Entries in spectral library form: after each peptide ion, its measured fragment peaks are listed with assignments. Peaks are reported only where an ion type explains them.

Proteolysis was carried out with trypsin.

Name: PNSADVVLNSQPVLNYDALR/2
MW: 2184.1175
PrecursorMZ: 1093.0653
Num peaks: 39
136.075 48 imm Y
175.120 78 y1
184.108 24 a2
202.082 13 internal NS
212.103 129 b2
274.104 22 internal SAD
281.124 35 b3-H2O
288.202 18 y2
299.135 119 b3
314.171 20 internal DVV
352.161 73 b4-H2O
359.240 147 y3
370.173 72 b4
373.172 32 internal SADV
388.145 29 internal NSAD
467.186 159 b5-H2O
474.268 49 y4
485.199 422 b5
556.272 115 a6
566.253 121 b6-H2O
584.268 302 b6
637.328 92 y5
655.341 86 a7
683.336 229 b7
734.343 19 y6-NH3
751.375 174 y6
768.427 36 a8
779.393 43 b8-NH3
796.421 99 b8
864.456 158 y7
910.464 57 b9
963.523 44 y8
979.475 31 b10-H2O
1060.578 999 y9
1188.637 199 y10
1275.668 425 y11
1389.710 603 y12
1502.797 664 y13
1601.865 358 y14
Estimated confidence: secure, 99%

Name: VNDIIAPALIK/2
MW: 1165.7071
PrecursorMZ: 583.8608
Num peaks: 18
129.101 439 y1-H2O
169.097 279 internal AP
197.095 163 b2-NH3
214.119 322 b2
230.076 246 internal ND
240.133 70 internal APA
260.194 119 y2
312.119 105 b3-NH3
329.146 898 b3
353.219 208 internal IAPA
395.265 160 internal IIAP
442.227 76 b4
541.371 755 y5
612.408 654 y6
725.492 999 y7
838.577 233 y8
953.604 412 y9
1067.651 110 y10
Estimated confidence: secure, 99%

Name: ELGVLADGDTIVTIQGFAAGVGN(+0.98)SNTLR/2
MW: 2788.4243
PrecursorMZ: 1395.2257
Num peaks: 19
175.122 282 y1
300.155 252 b3
371.229 118 a4
389.251 124 y3
399.223 250 b4
494.299 171 b5-H2O
590.327 653 y5
762.370 628 y7
918.466 533 y9
953.457 361 b10-H2O
971.468 263 b10
989.500 374 y10
1060.533 525 y11
1066.534 158 b11-H2O
1084.540 195 b11
1264.636 974 y13
1321.699 184 y27-H2O++
1392.694 999 y14
1505.771 422 y15
Estimated confidence: probable, 95%